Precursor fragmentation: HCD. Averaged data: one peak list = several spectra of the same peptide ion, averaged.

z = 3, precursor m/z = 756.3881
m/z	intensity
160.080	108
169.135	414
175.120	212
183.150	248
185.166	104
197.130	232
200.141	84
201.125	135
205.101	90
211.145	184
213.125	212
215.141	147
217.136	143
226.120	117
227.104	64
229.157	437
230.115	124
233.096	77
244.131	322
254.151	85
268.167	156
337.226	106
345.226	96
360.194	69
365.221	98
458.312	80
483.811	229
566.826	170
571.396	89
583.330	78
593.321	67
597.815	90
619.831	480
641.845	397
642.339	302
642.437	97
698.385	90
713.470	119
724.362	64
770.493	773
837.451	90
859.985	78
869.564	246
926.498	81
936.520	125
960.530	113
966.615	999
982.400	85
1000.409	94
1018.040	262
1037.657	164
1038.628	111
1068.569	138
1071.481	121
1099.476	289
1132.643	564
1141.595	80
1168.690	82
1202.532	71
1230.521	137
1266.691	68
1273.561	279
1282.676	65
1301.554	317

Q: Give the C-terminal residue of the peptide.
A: Arginine (R)

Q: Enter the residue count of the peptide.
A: 22 residues in total.

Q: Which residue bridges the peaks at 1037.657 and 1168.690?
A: For a gap of 131.033, the match is methionine (M), with residue mass 131.040.

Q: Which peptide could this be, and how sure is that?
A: MTDSNTQLSVMAPVGAALLGLR and a sodium ion in place of a proton (+21.982 Da), position not fixed by the fragments, probability 99%

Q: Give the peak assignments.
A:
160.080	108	unknown
169.135	414	unknown
175.120	212	y1
183.150	248	unknown
185.166	104	unknown
197.130	232	unknown
200.141	84	unknown
201.125	135	unknown
205.101	90	a2
211.145	184	unknown
213.125	212	unknown
215.141	147	unknown
217.136	143	unknown
226.120	117	unknown
227.104	64	unknown
229.157	437	unknown
230.115	124	unknown
233.096	77	b2
244.131	322	unknown
254.151	85	PVG internal
268.167	156	APV internal
337.226	106	unknown
345.226	96	y3
360.194	69	unknown
365.221	98	unknown
458.312	80	y4
483.811	229	y10^2
566.826	170	unknown
571.396	89	y5
583.330	78	unknown
593.321	67	unknown
597.815	90	unknown
619.831	480	unknown
641.845	397	unknown
642.339	302	unknown
642.437	97	y6
698.385	90	unknown
713.470	119	y7
724.362	64	unknown
770.493	773	y8
837.451	90	unknown
859.985	78	unknown
869.564	246	y9
926.498	81	unknown
936.520	125	unknown
960.530	113	unknown
966.615	999	y10
982.400	85	b9-H2O
1000.409	94	b9
1018.040	262	y20^2
1037.657	164	y11
1038.628	111	unknown
1068.569	138	y21^2
1071.481	121	a10
1099.476	289	b10
1132.643	564	unknown
1141.595	80	unknown
1168.690	82	y12
1202.532	71	a11
1230.521	137	b11
1266.691	68	unknown
1273.561	279	a12
1282.676	65	unknown
1301.554	317	b12

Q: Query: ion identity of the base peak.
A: Identity of m/z 966.615: y10 - the last 10 residues (PVGAALLGLR), charge 1+.

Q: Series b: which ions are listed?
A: b2, b9, b10, b11 and b12.